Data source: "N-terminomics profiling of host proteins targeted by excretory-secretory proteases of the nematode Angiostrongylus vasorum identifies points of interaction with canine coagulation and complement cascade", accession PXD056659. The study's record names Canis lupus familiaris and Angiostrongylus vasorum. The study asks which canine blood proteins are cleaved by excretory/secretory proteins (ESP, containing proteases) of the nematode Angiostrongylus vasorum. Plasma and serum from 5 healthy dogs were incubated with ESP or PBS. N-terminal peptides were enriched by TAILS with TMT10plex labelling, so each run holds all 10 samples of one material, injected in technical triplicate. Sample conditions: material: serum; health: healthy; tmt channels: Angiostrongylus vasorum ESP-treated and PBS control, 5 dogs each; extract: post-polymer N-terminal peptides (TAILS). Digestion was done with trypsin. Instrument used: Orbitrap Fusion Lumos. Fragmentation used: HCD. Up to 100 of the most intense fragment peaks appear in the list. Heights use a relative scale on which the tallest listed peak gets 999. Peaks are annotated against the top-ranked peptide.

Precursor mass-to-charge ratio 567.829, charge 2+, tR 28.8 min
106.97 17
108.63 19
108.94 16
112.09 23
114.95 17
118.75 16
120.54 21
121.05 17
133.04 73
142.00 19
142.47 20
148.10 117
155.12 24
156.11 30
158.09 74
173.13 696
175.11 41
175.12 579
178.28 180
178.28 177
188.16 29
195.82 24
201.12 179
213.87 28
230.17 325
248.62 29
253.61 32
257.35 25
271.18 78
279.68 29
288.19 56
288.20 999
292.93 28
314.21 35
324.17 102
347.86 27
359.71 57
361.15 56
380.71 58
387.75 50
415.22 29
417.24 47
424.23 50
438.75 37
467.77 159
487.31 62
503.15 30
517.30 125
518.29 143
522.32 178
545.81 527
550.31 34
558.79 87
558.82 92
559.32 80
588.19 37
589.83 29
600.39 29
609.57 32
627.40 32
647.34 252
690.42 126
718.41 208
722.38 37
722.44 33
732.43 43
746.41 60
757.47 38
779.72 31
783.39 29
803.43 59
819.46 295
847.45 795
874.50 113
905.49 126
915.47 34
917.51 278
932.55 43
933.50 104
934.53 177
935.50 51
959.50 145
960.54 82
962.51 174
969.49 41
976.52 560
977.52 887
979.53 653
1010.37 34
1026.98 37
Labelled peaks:
mz,ion
175.12,y1
288.20,y2
417.24,y3
387.75,y4^2
934.53,y5
467.77,y5^2
517.30,y6^2
201.12,b2
361.15,b3
718.41,b4
359.71,b4^2
847.45,b5
424.23,b5^2
960.54,b6
158.09,y1-NH3
271.18,y2-NH3
757.47,y4-NH3
917.51,y5-NH3
415.22,b5-H2O^2
173.13,a2
690.42,a4
819.46,a5
558.82,parent-H2O^2
559.32,parent-NH3^2
487.31,internal-K(+229.16)E
518.29,internal-C(+57.02)K(+229.16)
600.39,internal-K(+229.16)EI
647.34,internal-C(+57.02)K(+229.16)E
746.41,internal-VC(+57.02)K(+229.16)E
112.09,immonium R-NH3
133.04,immonium C(cam)
230.17,whole tag
Possible peptides:
1. TVC(+57.02)K(+229.16)EIR [near certain]
Modified residues: carbamidomethylation on C3 and a TMT 6/10/11-plex tag on K4
Matched intensity: 54%
Protein: Clusterin (CLU, P25473)
Location: 279-285
Residues the ladder does not order: none